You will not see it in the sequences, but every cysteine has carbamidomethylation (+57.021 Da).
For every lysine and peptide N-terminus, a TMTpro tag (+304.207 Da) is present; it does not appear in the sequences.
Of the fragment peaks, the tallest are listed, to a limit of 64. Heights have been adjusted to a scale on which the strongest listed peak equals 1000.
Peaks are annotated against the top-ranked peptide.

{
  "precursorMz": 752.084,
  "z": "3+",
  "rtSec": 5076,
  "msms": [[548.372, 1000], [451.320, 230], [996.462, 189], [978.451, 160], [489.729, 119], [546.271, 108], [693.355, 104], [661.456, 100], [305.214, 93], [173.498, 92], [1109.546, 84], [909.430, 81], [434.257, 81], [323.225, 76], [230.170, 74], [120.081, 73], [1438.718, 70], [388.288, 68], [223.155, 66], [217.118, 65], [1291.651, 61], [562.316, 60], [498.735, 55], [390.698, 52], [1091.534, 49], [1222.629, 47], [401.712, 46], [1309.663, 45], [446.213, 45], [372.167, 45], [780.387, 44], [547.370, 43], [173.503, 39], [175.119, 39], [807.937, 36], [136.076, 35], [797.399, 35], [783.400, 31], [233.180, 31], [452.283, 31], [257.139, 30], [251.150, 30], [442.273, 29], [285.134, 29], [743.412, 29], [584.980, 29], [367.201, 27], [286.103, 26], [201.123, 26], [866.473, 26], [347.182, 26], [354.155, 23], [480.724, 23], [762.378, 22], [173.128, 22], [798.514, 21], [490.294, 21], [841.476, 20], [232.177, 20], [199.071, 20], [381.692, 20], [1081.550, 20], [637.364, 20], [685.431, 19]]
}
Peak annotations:
| m/z | ion |
|---|---|
| 451.320 | y1 |
| 548.372 | y2 |
| 661.456 | y3 |
| 798.514 | y4 |
| 434.257 | b1 |
| 562.316 | b2 |
| 693.355 | b3 |
| 780.387 | b4 |
| 909.430 | b5 |
| 996.462 | b6 |
| 1109.546 | b7 |
| 1222.629 | b8 |
| 1309.663 | b9 |
| 797.399 | b11++ |
| 762.378 | b4-H2O |
| 978.451 | b6-H2O |
| 1091.534 | b7-H2O |
| 1291.651 | b9-H2O |
| 1438.718 | b10-H2O |
| 1081.550 | a7 |
| 173.128 | internal SI-CO |
| 201.123 | internal SI |
| 223.155 | internal HI-CO |
| 251.150 | internal HI |
| 257.139 | internal FH-CO |
| 285.134 | internal FH |
| 354.155 | internal SFH-H2O |
| 372.167 | internal SFH |
| 120.081 | Imm-F |
| 305.214 | tag ion |
Top hit: EQMSESILSFHIPK (near certain)
Modified residues: only the fixed ones
Chemical formula: C89[13C]14H166N20[15N]4O29S
Bond coverage: 13 of 13
From protein: Type II inositol 3,4-bisphosphate 4-phosphatase (Inpp4b, Q9QWG5)
Protein positions: 253-266
Protein's organism: Rattus norvegicus
Precursor neutral mass: 2253.230 Da

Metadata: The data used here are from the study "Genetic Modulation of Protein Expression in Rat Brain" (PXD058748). organism=Rattus norvegicus. Recorded for this sample: material: whole brain. Digest: trypsin. The instrument in this experiment was Orbitrap Fusion; ions were fragmented by HCD.